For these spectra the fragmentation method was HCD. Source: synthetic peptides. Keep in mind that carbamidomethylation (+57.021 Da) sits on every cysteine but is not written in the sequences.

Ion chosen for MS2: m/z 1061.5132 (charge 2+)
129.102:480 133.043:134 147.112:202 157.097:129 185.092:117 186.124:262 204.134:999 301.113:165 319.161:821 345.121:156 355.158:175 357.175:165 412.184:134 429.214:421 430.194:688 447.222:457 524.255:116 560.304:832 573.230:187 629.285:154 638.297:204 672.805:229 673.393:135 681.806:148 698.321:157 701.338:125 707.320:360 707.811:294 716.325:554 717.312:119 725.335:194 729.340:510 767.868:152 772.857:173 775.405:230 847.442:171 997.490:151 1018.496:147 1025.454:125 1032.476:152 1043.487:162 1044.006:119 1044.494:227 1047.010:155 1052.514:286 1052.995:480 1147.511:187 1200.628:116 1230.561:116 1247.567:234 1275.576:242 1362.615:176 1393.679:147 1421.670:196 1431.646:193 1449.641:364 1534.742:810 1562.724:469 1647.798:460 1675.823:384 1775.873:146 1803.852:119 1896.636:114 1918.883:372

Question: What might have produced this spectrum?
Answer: SPCLDRPSFSQSSILQDGK (confidence 99%)

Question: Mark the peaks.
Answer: y1 (147.112); y2 (204.134); y3 (319.161); y4 (447.222); y5 (560.304); y6 (673.393); y8 (847.442); y13 (1393.679); y14(2+) (775.405); b2 (185.092); b3 (345.121); b5 (573.230); b6 (729.340); b10 (1147.511); b11 (1275.576); b11(2+) (638.297); b12 (1362.615); b12(2+) (681.806); b13 (1449.641); b13(2+) (725.335); b14 (1562.724); b15 (1675.823); b16 (1803.852); b17 (1918.883); y1-18 (129.102); y2-18 (186.124); y4-18 (429.214); y4-17 (430.194); y15-17 (1647.798); b11-18(2+) (629.285); b12-18(2+) (672.805); b13-18 (1431.646); b13-18(2+) (716.325); b14-18(2+) (772.857); a2 (157.097); a6 (701.338); a16 (1775.873); p-18(2+) (1052.514); p-17(2+) (1052.995); internal QDG (301.113); internal LQD (357.175); imm. C(cam) (133.043)

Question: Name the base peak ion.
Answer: m/z: 204.134 | Ion: y2 | Description: the last 2 residues (GK), charge 1+